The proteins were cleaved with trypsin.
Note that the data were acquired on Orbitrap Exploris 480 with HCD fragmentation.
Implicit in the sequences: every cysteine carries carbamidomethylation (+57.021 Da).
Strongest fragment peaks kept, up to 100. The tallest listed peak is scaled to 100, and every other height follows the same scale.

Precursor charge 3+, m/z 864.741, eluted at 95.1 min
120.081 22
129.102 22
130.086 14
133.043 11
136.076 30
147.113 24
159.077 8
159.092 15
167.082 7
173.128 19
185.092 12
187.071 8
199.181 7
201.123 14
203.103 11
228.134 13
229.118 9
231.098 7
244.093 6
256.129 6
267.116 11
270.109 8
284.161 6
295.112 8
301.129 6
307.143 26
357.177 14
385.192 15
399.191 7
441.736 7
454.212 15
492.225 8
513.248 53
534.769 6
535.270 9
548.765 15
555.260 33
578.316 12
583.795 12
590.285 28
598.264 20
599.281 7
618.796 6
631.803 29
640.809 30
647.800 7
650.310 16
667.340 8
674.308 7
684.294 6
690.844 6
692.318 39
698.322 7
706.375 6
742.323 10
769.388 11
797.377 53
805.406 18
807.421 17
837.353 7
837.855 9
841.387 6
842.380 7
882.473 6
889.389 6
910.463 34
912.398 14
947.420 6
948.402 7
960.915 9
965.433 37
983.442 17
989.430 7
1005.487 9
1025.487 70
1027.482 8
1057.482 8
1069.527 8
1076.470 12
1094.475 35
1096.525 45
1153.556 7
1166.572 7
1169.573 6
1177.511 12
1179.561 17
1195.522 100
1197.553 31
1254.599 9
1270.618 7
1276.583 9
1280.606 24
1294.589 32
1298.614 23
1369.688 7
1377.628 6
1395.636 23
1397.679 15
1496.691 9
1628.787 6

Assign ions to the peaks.
| m/z | ion |
|---|---|
| 120.08 | immonium F |
| 129.10 | y1-H2O |
| 130.09 | y1-NH3 |
| 133.04 | immonium C(cam) |
| 136.08 | immonium Y |
| 147.11 | y1 |
| 159.08 | internal DA-CO |
| 173.13 | internal TV-CO |
| 185.09 | internal TT-H2O |
| 187.07 | internal DA |
| 201.12 | internal TV |
| 203.10 | internal TT |
| 229.12 | internal ID |
| 231.10 | internal TE |
| 307.14 | y2 |
| 399.19 | b6++ |
| 454.21 | y3 |
| 513.25 | b8++ |
| 548.77 | b9++ |
| 555.26 | y4 |
| 590.29 | b10-H2O++ |
| 598.26 | y9++ |
| 640.81 | b11-H2O++ |
| 647.80 | y10++ |
| 650.31 | b5 |
| 674.31 | y5-H2O |
| 692.32 | y5 |
| 698.32 | y11++ |
| 797.38 | b6 |
| 805.41 | y6 |
| 910.46 | b7 |
| 947.42 | y7-H2O |
| 948.40 | y7-NH3 |
| 965.43 | y7 |
| 1025.49 | b8 |
| 1076.47 | y8-H2O |
| 1094.48 | y8 |
| 1096.53 | b9 |
| 1177.51 | y9-H2O |
| 1179.56 | b10-H2O |
| 1195.52 | y9 |
| 1270.62 | a11 |
| 1276.58 | y10-H2O |
| 1280.61 | b11-H2O |
| 1294.59 | y10 |
| 1298.61 | b11 |
| 1369.69 | a12 |
| 1377.63 | y11-H2O |
| 1395.64 | y11 |
| 1397.68 | b12 |
| 1496.69 | y12 |

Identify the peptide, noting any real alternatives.
ICRGYFIDATTVTECLHTFCK (almost certain)

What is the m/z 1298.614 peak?
m/z 1298.614 is due to b11, that is, the first 11 residues (ICRGYFIDATT), charge 1+.